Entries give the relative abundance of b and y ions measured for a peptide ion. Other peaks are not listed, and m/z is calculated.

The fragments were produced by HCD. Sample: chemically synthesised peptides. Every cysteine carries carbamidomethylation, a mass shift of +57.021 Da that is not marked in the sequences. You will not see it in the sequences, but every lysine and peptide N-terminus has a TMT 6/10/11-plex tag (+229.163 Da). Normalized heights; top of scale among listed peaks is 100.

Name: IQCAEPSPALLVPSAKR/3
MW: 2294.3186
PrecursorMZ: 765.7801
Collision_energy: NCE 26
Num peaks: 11
175.119 10 y1+
343.254 30 b1+
394.253 20 y5++
640.916 20 y10++
732.959 70 y12++
787.499 100 y5+
831.423 60 b5+
886.567 10 y6+
913.014 10 y15++
977.043 30 y16++
1015.508 20 b7+

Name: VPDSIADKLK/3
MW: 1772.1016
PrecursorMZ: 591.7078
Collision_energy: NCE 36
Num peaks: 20
329.239 52 b1+
376.276 10 y1+
423.812 42 y3++
481.326 4 y4++
489.360 5 y2+
516.845 6 y5++
541.318 15 b3+
573.387 3 y6++
616.903 32 y7++
628.350 3 b4+
642.882 4 b8++
674.416 4 y8++
699.424 3 b9++
722.942 100 y9++
741.434 2 b5+
812.472 1 b6+
846.618 3 y3+
927.498 11 b7+
961.645 2 y4+
1032.682 3 y5+

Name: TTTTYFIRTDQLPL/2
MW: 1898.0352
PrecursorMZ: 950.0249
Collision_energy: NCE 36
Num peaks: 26
229.155 50 y2+
331.218 23 b1+
342.239 2 y3+
432.266 11 b2+
533.313 8 b3+
607.343 7 b8++
633.348 1 y10++
634.361 14 b4+
657.866 3 b9++
715.380 100 b10++
779.409 43 b11++
797.424 23 b5+
835.951 20 b12++
842.473 7 y7+
884.478 9 b13++
944.493 23 b6+
955.557 3 y8+
1057.577 12 b7+
1102.625 6 y9+
1265.689 6 y10+
1366.737 6 y11+
1429.752 5 b10+
1467.784 5 y12+
1557.811 3 b11+
1568.832 9 y13+
1670.895 5 b12+

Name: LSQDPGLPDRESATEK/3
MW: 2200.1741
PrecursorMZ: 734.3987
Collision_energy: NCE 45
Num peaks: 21
343.254 37 b1+
376.276 36 y1+
430.286 23 b2+
505.318 12 y2+
525.293 12 y7++
558.345 18 b3+
606.366 16 y3+
631.333 5 y9++
673.372 100 b4+
677.403 10 y4+
716.386 2 y11++
764.435 18 y5+
764.912 33 y12++
770.425 3 b5+
827.446 23 b6+
893.478 17 y6+
940.530 7 b7+
1049.579 2 y7+
1152.610 1 b9+
1261.659 2 y9+
1528.817 2 y12+

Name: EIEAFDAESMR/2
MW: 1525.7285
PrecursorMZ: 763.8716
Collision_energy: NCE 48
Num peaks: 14
175.119 74 y1+
306.159 10 y2+
359.213 100 b1+
393.191 27 y3+
472.297 33 b2+
522.234 4 y4+
593.271 42 y5+
601.339 67 b3+
672.377 37 b4+
708.298 3 y6+
819.445 5 b5+
926.404 4 y8+
934.472 20 b6+
1005.509 2 b7+